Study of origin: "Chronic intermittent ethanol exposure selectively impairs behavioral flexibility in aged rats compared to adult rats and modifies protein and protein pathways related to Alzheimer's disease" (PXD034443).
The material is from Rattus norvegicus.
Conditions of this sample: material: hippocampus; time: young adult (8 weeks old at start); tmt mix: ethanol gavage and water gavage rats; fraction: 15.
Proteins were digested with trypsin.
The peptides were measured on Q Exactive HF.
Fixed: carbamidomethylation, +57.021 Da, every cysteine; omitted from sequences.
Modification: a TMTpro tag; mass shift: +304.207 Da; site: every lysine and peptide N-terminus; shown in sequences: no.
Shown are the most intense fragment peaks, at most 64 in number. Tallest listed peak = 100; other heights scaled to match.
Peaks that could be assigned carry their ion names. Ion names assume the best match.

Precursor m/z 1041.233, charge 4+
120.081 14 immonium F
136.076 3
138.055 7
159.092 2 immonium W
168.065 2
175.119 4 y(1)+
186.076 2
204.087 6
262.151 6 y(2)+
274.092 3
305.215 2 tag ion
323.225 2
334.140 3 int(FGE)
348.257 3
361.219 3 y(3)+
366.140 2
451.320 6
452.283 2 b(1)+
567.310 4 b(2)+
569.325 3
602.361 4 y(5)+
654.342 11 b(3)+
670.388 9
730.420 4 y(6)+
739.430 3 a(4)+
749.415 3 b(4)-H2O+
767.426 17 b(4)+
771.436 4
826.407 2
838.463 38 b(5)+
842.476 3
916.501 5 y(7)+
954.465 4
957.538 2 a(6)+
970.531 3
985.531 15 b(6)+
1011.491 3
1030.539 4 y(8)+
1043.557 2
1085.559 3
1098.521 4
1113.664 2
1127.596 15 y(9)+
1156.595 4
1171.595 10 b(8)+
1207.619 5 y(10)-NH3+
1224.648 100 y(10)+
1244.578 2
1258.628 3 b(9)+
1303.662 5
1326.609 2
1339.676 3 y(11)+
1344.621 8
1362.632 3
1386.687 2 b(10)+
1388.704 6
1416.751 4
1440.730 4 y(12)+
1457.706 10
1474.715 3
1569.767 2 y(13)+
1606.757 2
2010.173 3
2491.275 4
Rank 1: FDSIAFGESQSEDEQFENDLETDPPNWQQLVSR
Posterior probability: 99%
Mods: only the fixed ones
Theoretical neutral mass: 4160.9048 Da
Bond coverage: 21 of 32
Protein match: Rho guanine nucleotide exchange factor 12 (Arhgef12, Q5BMA6)
Organism: Rattus norvegicus
Precursor neutral mass: 4160.903 Da
Stretches of unproven order: G7-E8, S11-L20, Q29-L30